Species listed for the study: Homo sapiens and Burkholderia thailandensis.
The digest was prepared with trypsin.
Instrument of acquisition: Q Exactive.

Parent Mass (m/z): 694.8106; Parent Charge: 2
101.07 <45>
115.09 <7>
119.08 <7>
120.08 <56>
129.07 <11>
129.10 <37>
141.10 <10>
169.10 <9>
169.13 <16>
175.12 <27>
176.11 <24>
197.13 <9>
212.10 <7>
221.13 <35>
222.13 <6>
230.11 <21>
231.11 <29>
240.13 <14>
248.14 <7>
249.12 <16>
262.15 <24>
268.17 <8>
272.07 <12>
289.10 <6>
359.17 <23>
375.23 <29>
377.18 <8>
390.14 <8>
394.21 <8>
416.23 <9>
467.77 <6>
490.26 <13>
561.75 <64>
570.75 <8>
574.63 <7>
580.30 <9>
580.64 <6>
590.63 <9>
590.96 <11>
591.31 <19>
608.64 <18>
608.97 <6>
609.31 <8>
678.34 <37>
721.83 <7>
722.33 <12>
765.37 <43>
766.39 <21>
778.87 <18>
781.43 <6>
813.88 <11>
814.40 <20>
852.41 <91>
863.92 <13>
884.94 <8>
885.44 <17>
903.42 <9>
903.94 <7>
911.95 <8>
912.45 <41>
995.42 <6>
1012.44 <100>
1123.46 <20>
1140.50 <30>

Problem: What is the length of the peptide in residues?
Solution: Residues: 12.

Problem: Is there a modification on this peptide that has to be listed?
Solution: Yes, this peptide carries carbamidomethylation on C4.

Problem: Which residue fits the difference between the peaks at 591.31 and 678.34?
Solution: Between the peaks lies a gap of 87.03, matching serine (S), for which the residue mass is 87.03.

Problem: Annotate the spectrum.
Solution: 101.07 is immonium Q | 120.08 is immonium F | 175.12 is y1 | 212.10 is internal-TQ-18 | 221.13 is a2 | 230.11 is internal-TQ | 231.11 is b2-18 | 249.12 is b2 | 262.15 is y2 | 289.10 is internal-QC(cam) | 359.17 is b3-18 | 375.23 is y3 | 377.18 is b3 | 390.14 is internal-TQC(cam) | 490.26 is y4 | 561.75 is y10-18(2+) | 570.75 is y10(2+) | 591.31 is y5 | 678.34 is y6 | 765.37 is y7 | 852.41 is y8 | 1012.44 is y9 | 1123.46 is y10-17 | 1140.50 is y10

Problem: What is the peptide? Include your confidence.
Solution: FTQC(cam)SSSTDISR
ID confidence: firm

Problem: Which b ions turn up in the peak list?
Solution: b2 and b3.

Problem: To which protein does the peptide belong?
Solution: Uncharacterized protein (C7S16_1405, A0AAW9D4M0, Burkholderia thailandensis), residues 93 to 104.